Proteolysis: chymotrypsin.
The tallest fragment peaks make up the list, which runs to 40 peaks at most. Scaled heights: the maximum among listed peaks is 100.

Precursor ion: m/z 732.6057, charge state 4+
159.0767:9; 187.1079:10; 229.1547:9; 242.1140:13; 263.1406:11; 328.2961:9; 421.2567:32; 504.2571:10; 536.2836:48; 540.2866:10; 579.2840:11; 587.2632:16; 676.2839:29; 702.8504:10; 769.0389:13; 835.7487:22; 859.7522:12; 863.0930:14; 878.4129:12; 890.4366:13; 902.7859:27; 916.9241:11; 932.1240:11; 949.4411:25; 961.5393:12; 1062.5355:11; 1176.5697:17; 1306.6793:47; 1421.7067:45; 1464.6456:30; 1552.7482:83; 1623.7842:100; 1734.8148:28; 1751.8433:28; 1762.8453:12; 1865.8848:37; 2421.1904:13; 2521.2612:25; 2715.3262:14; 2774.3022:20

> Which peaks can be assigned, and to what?
y3 +RVF 421.2567
y4 +D 536.2836
y10 1306.6793
y11 +D 1421.7067
y12 +M 1552.7482
y13 +A 1623.7842
y14 +Q 1751.8433
y15 +N 1865.8848
y21 2521.2612
b2 +AS 159.0767
b8 878.4129
b9 +A 949.4411
b10 +L 1062.5355
b11 +N 1176.5697
y11-NH3 2+ 702.8504
y14-NH3 1734.8148
b3-H2O 242.1140

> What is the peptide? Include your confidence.
ASTM[Oxidation]TVRDALNQAMDEEIKRDDRVF (confidence 99%)

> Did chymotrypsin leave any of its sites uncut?
Count: 1. Location: after L10.

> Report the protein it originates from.
Pyruvate dehydrogenase E1 component subunit beta, mitochondrial (pdhb-1, O44451), residues 22 to 46.